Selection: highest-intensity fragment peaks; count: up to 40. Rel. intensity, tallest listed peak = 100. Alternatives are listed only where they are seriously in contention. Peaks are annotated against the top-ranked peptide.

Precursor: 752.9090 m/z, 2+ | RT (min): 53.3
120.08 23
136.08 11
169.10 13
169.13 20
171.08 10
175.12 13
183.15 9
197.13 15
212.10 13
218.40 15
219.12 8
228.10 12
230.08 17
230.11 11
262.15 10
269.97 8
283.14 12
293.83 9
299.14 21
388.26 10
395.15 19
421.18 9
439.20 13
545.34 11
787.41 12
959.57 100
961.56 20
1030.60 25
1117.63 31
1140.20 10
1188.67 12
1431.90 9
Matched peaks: y9 = 959.57, y11 = 1117.63, y10 = 1030.60, Imm-F = 120.08, b4-H2O = 299.14, internal PV-CO = 169.13, internal PV = 197.13, internal AP = 169.10, y1 = 175.12, b3-H2O = 212.10, y12 = 1188.67, y5 = 545.34, b3 = 230.11, y2 = 262.15
Best candidate: AGTSASAPVFAAIVSR (prob. 99%)
PTMs: none
Molecular formula: C66H109N19O21
Calculated mass: 1503.8045 Da
Share of listed intensity explained: 60%
Bond coverage: 8 of 15
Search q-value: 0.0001
Precursor neutral mass: 1503.803 Da
Specificity: one end was not made by the enzyme
Order not shown by the fragments: A1-T3, P8-A11, A12-V14

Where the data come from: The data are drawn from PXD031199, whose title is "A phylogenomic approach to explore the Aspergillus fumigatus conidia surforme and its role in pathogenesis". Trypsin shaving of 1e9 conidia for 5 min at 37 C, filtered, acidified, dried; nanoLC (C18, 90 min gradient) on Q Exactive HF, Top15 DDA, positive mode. Sample details: material: conidial surface peptides (trypsin shaving); medium: potato dextrose agar. Digested with trypsin. The experiment used Q Exactive HF as its mass spectrometer.